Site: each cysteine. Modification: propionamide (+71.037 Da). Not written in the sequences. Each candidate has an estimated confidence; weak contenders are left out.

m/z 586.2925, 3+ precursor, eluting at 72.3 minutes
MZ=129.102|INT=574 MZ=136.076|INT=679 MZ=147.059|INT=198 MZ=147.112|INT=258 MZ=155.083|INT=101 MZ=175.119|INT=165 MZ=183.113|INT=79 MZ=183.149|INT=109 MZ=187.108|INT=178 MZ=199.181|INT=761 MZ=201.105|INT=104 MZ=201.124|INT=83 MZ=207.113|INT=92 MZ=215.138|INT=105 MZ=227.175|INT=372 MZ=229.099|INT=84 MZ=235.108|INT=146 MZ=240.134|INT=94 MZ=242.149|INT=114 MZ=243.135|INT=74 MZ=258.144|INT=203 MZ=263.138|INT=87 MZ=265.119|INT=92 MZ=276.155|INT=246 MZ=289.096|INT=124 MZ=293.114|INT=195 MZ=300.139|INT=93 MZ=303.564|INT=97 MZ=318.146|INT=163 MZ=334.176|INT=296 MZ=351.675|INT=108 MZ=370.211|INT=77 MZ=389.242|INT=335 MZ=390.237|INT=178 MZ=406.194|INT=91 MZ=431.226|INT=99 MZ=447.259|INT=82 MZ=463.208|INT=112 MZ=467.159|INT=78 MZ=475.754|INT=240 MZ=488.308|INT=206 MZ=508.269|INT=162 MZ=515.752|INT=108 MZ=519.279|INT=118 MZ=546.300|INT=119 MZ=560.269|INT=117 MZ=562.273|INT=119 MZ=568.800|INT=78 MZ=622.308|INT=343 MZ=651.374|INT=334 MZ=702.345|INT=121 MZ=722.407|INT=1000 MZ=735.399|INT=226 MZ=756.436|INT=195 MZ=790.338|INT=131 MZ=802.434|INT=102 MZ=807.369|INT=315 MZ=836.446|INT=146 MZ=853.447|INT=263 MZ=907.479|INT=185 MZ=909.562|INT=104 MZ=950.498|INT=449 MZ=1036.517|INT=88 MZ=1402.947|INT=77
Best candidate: LLYECNPMAYVIEK
ID confidence: very high, 99%
Also possible: none
Modifications: only the fixed ones | Formula: C80H125N17O23S2 | Calculated monoisotopic mass: 1755.8576 Da | Explained intensity: 67% | Backbone bonds with an ion: 11 of 13 | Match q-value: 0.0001 | Measured neutral mass: 1755.856 Da
Labelled peaks: 129.102 = y1-H2O, 136.076 = immonium Y, 147.112 = y1, 199.181 = a2, 201.105 = internal-PM-CO, 207.113 = internal-AY-CO, 215.138 = internal-IE-CO, 227.175 = b2, 229.099 = internal-PM, 235.108 = internal-AY, 243.135 = internal-IE, 258.144 = y2-H2O, 263.138 = internal-YV, 265.119 = internal-YE-CO, 276.155 = y2, 289.096 = internal-CN, 293.114 = internal-YE, 300.139 = internal-PMA, 334.176 = internal-AYV, 389.242 = y3, 390.237 = b3, 406.194 = internal-LYE, 447.259 = internal-AYVI, 467.159 = internal-YEC, 475.754 = y8^2, 488.308 = y4, 519.279 = b4, 651.374 = y5, 722.407 = y6, 790.338 = b6-NH3, 807.369 = b6, 853.447 = y7, 950.498 = y8
Apparently also in the isolation window: YKPGYLEATLNWFR (3+, m/z 586.64): 175.119 = y1, 508.269 = y3, 622.308 = y4, 836.446 = y6, 907.479 = y7, 1036.517 = y8

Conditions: The biological material was derived from Bos taurus. Sample conditions: strain: German Holstein; material: kidney cortex and medulla; medium: total mixed ration, 15% crude protein. Protease used: trypsin. For these measurements the instrument was Q Exactive HF.